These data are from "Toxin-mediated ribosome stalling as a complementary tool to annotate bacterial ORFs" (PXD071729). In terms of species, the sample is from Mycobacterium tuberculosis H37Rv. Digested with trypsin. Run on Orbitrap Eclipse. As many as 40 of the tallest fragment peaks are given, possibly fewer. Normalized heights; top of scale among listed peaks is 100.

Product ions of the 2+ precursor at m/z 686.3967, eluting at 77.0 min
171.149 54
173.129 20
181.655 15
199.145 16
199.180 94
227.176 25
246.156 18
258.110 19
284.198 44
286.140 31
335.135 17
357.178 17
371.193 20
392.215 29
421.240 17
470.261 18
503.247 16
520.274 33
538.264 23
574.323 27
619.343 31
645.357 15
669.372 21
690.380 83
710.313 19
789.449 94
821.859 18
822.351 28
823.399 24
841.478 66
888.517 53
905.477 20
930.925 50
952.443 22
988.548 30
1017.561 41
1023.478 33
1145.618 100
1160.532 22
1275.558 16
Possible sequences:
* LLGAEVVAVQTGSK | 99%
PTMs: none
Chemical formula: C60H106N16O20
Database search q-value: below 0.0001
Organism: Mycobacterium tuberculosis
Neutral mass: 1370.779 Da
Peaks accounted for: y(12) = 1145.618, y(8) = 789.449, a(2) = 199.180, y(7) = 690.380, y(9) = 888.517, b(3) = 284.198, y(10) = 1017.561, y(5) = 520.274, y(6) = 619.343, y(4) = 392.215, b(2) = 227.176, internal LGAE = 371.193, internal GAE = 258.110, internal GAEV = 357.178, y(5)-NH3 = 503.247
Probably mixed in: VVSLQQEDHAELGDYEAR (3+), giving b(2) = 199.145, y(2) = 246.156, y(4) = 538.264, y(6) = 710.313, y(7) = 823.399, y(8) = 952.443, y(9) = 1023.478, y(10) = 1160.532, y(11) = 1275.558